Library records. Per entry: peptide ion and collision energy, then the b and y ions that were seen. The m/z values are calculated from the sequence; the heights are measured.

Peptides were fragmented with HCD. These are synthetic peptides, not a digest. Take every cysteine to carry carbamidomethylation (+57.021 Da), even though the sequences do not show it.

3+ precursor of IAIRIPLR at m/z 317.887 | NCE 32
175.12 (int. 539) [y_1]
185.13 (int. 110) [b_2]
288.20 (int. 80) [y_2]
384.27 (int. 180) [y_6(2+)]
385.26 (int. 280) [y_3]
419.78 (int. 999) [y_7(2+)]
454.31 (int. 150) [b_4]
498.34 (int. 270) [y_4]
664.45 (int. 110) [b_6]

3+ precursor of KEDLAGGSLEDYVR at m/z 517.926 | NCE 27
175.12 (int. 120) [y_1]
219.13 (int. 10) [y_3(2+)]
258.14 (int. 10) [b_2]
274.19 (int. 90) [y_2]
276.64 (int. 10) [y_4(2+)]
279.15 (int. 30) [b_5(2+)]
307.66 (int. 40) [b_6(2+)]
336.17 (int. 20) [b_7(2+)]
341.16 (int. 20) [y_5(2+)]
379.69 (int. 50) [b_8(2+)]
397.71 (int. 90) [y_6(2+)]
437.25 (int. 190) [y_3]
441.22 (int. 10) [y_7(2+)]
486.26 (int. 80) [b_4]
552.28 (int. 659) [y_4]
557.29 (int. 120) [b_5]
614.31 (int. 60) [b_6]
671.34 (int. 160) [b_7]
681.32 (int. 999) [y_5]
758.37 (int. 490) [b_8]
794.40 (int. 140) [y_6]
871.45 (int. 140) [b_9]
881.44 (int. 30) [y_7]
938.46 (int. 10) [y_8]
995.48 (int. 20) [y_9]
1115.52 (int. 10) [b_11]

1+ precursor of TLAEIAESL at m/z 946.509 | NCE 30
215.14 (int. 340) [b_2]
219.13 (int. 50) [y_2]
286.18 (int. 360) [b_3]
415.22 (int. 999) [b_4]
528.30 (int. 220) [b_5]
599.34 (int. 160) [b_6]
728.38 (int. 80) [b_7]
815.41 (int. 70) [b_8]

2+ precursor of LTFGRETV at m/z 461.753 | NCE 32
118.09 (int. 40) [y_1]
215.14 (int. 190) [b_2]
219.13 (int. 20) [y_2]
354.69 (int. 70) [y_6(2+)]
405.21 (int. 20) [y_7(2+)]
504.28 (int. 20) [y_4]
561.30 (int. 350) [y_5]
704.37 (int. 10) [b_6]
708.37 (int. 999) [y_6]
805.42 (int. 10) [b_7]
809.42 (int. 400) [y_7]

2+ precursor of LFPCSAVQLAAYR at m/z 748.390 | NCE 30
175.12 (int. 30) [y_1]
261.16 (int. 40) [b_2]
338.18 (int. 20) [y_2]
409.22 (int. 30) [y_3]
480.26 (int. 60) [y_4]
569.79 (int. 40) [y_10(2+)]
593.34 (int. 50) [y_5]
618.31 (int. 999) [y_11(2+)]
691.85 (int. 80) [y_12(2+)]
721.40 (int. 150) [y_6]
820.47 (int. 90) [y_7]
891.50 (int. 80) [y_8]
978.54 (int. 260) [y_9]
1138.57 (int. 100) [y_10]
1235.62 (int. 230) [y_11]

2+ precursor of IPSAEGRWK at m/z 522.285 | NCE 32
147.11 (int. 10) [y_1]
211.14 (int. 50) [b_2]
298.18 (int. 10) [b_3]
333.19 (int. 10) [y_2]
373.70 (int. 20) [y_6(2+)]
417.22 (int. 80) [y_7(2+)]
465.74 (int. 999) [y_8(2+)]
546.31 (int. 70) [y_4]
675.36 (int. 70) [y_5]
746.39 (int. 140) [y_6]
833.43 (int. 360) [y_7]
930.48 (int. 140) [y_8]

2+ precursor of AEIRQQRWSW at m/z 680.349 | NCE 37
201.09 (int. 382) [b_2]
205.10 (int. 353) [y_1]
292.13 (int. 294) [y_2]
441.75 (int. 353) [b_7(2+)]
470.27 (int. 88) [b_4]
534.79 (int. 118) [b_8(2+)]
578.30 (int. 118) [b_9(2+)]
580.31 (int. 999) [y_8(2+)]
598.33 (int. 118) [b_5]
634.31 (int. 88) [y_4]
726.39 (int. 118) [b_6]
762.37 (int. 176) [y_5]
890.43 (int. 353) [y_6]

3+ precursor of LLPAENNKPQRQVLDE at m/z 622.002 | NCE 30
148.06 (int. 85) [y_1]
227.18 (int. 203) [b_2]
263.09 (int. 102) [y_2]
376.17 (int. 17) [y_3]
492.76 (int. 34) [y_8(2+)]
670.85 (int. 68) [y_11(2+)]
735.37 (int. 186) [y_12(2+)]
770.89 (int. 271) [y_13(2+)]
819.42 (int. 999) [y_14(2+)]
984.51 (int. 152) [y_8]

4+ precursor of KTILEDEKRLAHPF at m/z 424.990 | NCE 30
166.09 (int. 60) [y_1]
230.15 (int. 30) [b_2]
263.14 (int. 999) [y_2]
333.19 (int. 60) [y_8(3+)]
343.23 (int. 130) [b_3]
371.53 (int. 30) [y_9(3+)]
400.20 (int. 20) [y_3]
434.76 (int. 60) [y_7(2+)]
452.24 (int. 20) [y_11(3+)]
456.32 (int. 70) [b_4]
471.24 (int. 10) [y_4]
478.94 (int. 60) [b_12(3+)]
479.27 (int. 40) [b_8(2+)]
489.94 (int. 10) [y_12(3+)]
499.28 (int. 80) [y_8(2+)]
523.62 (int. 10) [y_13(3+)]
556.80 (int. 160) [y_9(2+)]
621.32 (int. 180) [y_10(2+)]
677.86 (int. 230) [y_11(2+)]
700.39 (int. 30) [b_6]
734.40 (int. 10) [y_12(2+)]

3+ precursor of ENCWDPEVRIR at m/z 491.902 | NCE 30
175.12 (int. 30) [y_1]
244.09 (int. 20) [b_2]
272.19 (int. 100) [y_4(2+)]
385.24 (int. 999) [y_6(2+)]
404.12 (int. 10) [b_3]
442.75 (int. 240) [y_7(2+)]
535.79 (int. 220) [y_8(2+)]
543.37 (int. 10) [y_4]
615.81 (int. 200) [y_9(2+)]
672.83 (int. 20) [y_10(2+)]
769.47 (int. 20) [y_6]

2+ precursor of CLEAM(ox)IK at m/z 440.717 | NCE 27
147.11 (int. 70) [y_1]
260.20 (int. 60) [y_2]
274.12 (int. 190) [b_2]
360.70 (int. 10) [y_6(2+)]
403.16 (int. 70) [b_3]
407.23 (int. 60) [y_3]
474.20 (int. 20) [b_4]
478.27 (int. 280) [y_4]
607.31 (int. 999) [y_5]
621.24 (int. 20) [b_5]
720.40 (int. 180) [y_6]

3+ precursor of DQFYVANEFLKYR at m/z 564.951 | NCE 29
175.12 (int. 50) [y_1]
244.09 (int. 999) [b_2]
338.18 (int. 80) [y_2]
363.72 (int. 20) [y_5(2+)]
391.16 (int. 160) [b_3]
428.24 (int. 20) [y_6(2+)]
466.28 (int. 70) [y_3]
485.26 (int. 110) [y_7(2+)]
520.78 (int. 509) [y_8(2+)]
554.22 (int. 20) [b_4]
570.31 (int. 649) [y_9(2+)]
579.36 (int. 60) [y_4]
651.85 (int. 579) [y_10(2+)]
724.33 (int. 10) [b_6]
725.38 (int. 629) [y_11(2+)]
855.47 (int. 40) [y_6]
969.52 (int. 70) [y_7]
1040.55 (int. 150) [y_8]
1139.62 (int. 60) [y_9]